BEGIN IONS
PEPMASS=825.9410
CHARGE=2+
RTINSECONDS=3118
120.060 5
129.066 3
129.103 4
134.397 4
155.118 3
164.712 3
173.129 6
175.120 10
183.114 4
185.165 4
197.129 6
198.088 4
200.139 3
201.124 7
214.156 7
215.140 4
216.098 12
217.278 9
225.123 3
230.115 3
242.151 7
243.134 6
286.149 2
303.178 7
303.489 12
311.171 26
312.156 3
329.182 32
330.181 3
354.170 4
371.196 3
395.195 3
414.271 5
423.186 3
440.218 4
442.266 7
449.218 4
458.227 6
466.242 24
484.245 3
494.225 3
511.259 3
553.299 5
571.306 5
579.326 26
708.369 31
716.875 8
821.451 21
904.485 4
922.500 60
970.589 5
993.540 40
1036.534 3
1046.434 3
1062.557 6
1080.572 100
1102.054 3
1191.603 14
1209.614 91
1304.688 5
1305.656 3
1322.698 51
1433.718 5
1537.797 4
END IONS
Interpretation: LSQLESATLEIYQR
Confidence: high
Next best: nothing close
Chemical formula: C72H119N19O25 | Matched intensity: 88% | Cleavages seen: 13 of 13 | Precursor neutral mass: 1649.867 Da
Peak labels: 175.12: y1 | 303.18: y2 | 466.24: y3 | 579.33: y4 | 708.37: y5 | 821.45: y6 | 922.50: y7 | 993.54: y8 | 1080.57: y9 | 1209.61: y10 | 1322.70: y11 | 1537.80: y13 | 201.12: b2 | 329.18: b3 | 442.27: b4 | 571.31: b5 | 286.15: y2-NH3 | 449.22: y3-NH3 | 904.49: y7-H2O | 1062.56: y9-H2O | 1191.60: y10-H2O | 1304.69: y11-H2O | 1433.72: y12-NH3 | 716.88: y12-H2O^2+ | 183.11: b2-H2O | 311.17: b3-H2O | 312.16: b3-NH3 | 553.30: b5-H2O | 173.13: a2 | 414.27: a4 | 197.13: int. TL-H2O | 198.09: int. SQ-H2O | 214.16: int. QL-CO | 215.14: int. TL | 216.10: int. SQ | 225.12: int. LE-H2O | 242.15: int. QL | 243.13: int. LE | 371.20: int. QLE | 458.23: int. SQLE

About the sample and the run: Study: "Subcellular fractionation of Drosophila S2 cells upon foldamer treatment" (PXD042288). The biological source of the sample is Drosophila melanogaster. The study examines how synthetic foldamers that mimic double-stranded DNA affect the chromatin-bound proteome, with a focus on interference with the origin recognition complex. Drosophila cells were grown with 10 µM foldamer or without foldamer for 48 h, then separated into subcellular fractions for proteomic comparison. Cells were separated with a subcellular protein fractionation kit with an adapted MNase step, then digested by iST with SP3. Peptides were run on nanoLC C18 with a 50-min gradient and DDA on a Q Exactive HF or Orbitrap Exploris 480. The sample was digested using trypsin. Acquisition: HCD on Q Exactive HF.